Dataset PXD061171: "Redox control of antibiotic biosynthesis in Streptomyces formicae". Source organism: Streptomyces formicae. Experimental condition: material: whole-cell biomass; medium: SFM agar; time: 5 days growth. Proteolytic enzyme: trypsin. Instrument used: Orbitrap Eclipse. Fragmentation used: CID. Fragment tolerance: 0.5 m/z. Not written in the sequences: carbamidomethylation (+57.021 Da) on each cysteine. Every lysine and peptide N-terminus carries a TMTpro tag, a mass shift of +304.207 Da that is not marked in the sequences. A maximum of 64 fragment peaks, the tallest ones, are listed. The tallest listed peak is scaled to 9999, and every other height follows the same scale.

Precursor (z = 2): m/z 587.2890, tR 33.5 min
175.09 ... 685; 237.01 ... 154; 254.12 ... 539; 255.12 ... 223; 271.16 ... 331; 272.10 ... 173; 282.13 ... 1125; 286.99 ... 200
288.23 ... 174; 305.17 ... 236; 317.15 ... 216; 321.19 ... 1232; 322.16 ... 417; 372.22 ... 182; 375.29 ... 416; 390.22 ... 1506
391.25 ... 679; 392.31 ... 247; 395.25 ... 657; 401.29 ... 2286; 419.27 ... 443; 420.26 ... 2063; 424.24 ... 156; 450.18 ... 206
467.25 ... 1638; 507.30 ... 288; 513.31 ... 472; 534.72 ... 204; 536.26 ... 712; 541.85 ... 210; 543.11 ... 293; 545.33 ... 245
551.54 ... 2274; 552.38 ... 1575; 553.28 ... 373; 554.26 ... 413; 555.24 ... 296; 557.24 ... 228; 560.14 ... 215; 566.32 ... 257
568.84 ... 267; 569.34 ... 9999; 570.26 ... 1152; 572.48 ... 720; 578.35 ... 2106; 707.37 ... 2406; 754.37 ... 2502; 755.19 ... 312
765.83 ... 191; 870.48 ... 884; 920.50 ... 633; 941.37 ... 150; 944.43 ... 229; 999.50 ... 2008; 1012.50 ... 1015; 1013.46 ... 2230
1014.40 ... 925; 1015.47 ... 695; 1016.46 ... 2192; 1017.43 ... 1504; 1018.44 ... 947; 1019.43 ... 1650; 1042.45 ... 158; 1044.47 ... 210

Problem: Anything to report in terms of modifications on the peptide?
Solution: None to report.

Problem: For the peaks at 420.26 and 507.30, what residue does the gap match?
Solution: The spacing of 87.04 matches serine (S), whose residue mass is 87.03.

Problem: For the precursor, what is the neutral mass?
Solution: 1172.563 Da. Working: subtract the proton mass 1.00728 from the m/z, then multiply by 2.

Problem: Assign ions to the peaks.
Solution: {"y1+": 175.09, "b1+": 420.26, "y3-NH3+": 450.18, "y3+": 467.25, "b2+": 507.30, "b3+": 578.35, "b4+": 707.37, "y6+": 754.37, "y6+ M+1": 755.19, "b5+": 870.48, "b6+": 999.50}

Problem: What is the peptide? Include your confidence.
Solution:
- DSAEYER - 0.98

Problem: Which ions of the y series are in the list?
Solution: y1, y3 and y6.

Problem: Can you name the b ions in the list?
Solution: b1, b2, b3, b4, b5 and b6.

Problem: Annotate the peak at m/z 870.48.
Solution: m/z 870.48 = b5+; the first 5 residues (DSAEY), charge 1+.